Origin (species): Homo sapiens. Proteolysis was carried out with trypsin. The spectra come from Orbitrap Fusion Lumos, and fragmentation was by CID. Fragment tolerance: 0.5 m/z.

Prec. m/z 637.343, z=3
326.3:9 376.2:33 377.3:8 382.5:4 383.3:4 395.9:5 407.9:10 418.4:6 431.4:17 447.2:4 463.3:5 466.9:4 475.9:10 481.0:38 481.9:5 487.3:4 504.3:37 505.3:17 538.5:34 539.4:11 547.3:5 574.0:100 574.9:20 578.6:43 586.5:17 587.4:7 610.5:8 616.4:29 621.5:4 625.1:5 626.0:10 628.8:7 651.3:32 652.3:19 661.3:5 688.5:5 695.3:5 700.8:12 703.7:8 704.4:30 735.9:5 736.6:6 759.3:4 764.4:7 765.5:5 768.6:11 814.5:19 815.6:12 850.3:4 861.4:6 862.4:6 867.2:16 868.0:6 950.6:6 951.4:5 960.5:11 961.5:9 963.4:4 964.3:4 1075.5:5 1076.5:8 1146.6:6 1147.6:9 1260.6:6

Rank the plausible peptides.
(tmt)-M(ox)AVQDAVDALM(ox)QK(tmt)
Estimated probability: 99%
Not ruled out: none found

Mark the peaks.
574.0  b9^2
481.0  b7^2
504.3  y2
538.5  b8^2
376.2  y1
651.3  y3
431.4  b6^2
960.5  b7
475.9  y6^2
326.3  y3^2
703.7  b11^2
764.4  y4
418.4  y5^2
861.4  b6
950.6  y6
1146.6  b9
1075.5  b8
547.3  b3
487.3  y2-NH3